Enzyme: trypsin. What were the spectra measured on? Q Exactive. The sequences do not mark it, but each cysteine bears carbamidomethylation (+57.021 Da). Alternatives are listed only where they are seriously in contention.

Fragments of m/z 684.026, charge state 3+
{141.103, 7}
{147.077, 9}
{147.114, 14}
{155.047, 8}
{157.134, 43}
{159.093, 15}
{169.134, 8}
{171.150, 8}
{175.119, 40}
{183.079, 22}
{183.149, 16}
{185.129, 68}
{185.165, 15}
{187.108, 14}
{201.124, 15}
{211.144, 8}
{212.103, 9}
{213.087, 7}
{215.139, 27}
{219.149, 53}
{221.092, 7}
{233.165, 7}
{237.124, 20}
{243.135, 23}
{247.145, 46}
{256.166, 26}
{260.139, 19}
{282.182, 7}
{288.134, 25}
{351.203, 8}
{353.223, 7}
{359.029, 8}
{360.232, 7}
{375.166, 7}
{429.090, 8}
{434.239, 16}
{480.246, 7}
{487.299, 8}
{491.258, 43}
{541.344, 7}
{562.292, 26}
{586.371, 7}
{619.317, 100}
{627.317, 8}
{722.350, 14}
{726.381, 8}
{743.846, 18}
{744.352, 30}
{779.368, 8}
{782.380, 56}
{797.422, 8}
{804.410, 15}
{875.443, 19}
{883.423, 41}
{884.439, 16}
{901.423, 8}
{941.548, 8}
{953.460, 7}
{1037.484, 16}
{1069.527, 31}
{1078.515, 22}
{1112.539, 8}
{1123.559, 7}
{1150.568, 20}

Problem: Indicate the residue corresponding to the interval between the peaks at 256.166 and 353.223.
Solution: Delta = 97.057; match: proline (P) (residue mass 97.053).

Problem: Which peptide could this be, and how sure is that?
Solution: ALAPLGPDFVSVTYGAGGTTR
Match confidence: 99%

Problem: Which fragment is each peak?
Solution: 157.134 (a2) | 175.119 (y1) | 183.149 (internal-PL-CO) | 185.129 (b2) | 187.108 (internal-VS) | 201.124 (internal-VT) | 211.144 (internal-PL) | 213.087 (internal-PD) | 219.149 (internal-FV-CO) | 221.092 (internal-YG) | 237.124 (y5-H2O++) | 247.145 (internal-FV) | 256.166 (b3) | 282.182 (internal-LAP) | 353.223 (b4) | 434.239 (y4) | 480.246 (internal-PLGPD) | 491.258 (y5) | 562.292 (y6) | 619.317 (y7) | 627.317 (internal-PLGPDF) | 782.380 (y8) | 883.423 (y9) | 1069.527 (y11)

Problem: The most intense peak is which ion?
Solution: The peak at m/z 619.317 is assigned to y7, which represents the last 7 residues (GAGGTTR), charge 1+.